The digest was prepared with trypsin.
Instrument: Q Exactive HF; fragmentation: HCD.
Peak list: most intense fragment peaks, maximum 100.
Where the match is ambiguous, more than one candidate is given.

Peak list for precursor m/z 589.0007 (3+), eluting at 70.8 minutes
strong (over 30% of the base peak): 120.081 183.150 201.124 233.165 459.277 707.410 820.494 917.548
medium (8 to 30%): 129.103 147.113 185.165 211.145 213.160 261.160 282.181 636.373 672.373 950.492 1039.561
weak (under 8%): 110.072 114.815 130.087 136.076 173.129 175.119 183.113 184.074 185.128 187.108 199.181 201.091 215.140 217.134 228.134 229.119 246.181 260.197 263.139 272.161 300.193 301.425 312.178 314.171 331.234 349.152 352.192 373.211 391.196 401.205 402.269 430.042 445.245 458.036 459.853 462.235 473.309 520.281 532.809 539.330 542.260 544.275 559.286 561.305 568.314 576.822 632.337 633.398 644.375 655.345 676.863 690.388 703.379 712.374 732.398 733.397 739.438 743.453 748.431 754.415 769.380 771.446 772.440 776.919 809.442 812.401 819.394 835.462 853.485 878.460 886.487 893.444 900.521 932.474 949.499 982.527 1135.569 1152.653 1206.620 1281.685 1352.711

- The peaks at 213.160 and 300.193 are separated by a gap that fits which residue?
  The separation is 87.033, consistent with serine (S) at residue mass 87.032.

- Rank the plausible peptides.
  IVSLAELGENSLHAAIK (confidence 99%)

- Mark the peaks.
  147.113,y1
260.197,y2
331.234,y3
402.269,y4
539.330,y5
739.438,y7
853.485,y8
982.527,y9
1039.561,y10
520.281,y10++
1152.653,y11
576.822,y11++
1281.685,y12
1352.711,y13
676.863,y13++
733.397,y14++
776.919,y15++
213.160,b2
300.193,b3
129.103,y1-H2O
130.087,y1-NH3
568.314,y11-NH3++
632.337,y12-H2O++
282.181,b3-H2O
185.165,a2
110.072,imm H
Looks chimeric with: LFPIAYNLVK, 2+, precursor 589.35. Ions: y2 246.181, b2 261.160, y4 473.309, y5 636.373, y6 707.410, y7 820.494, y8 917.548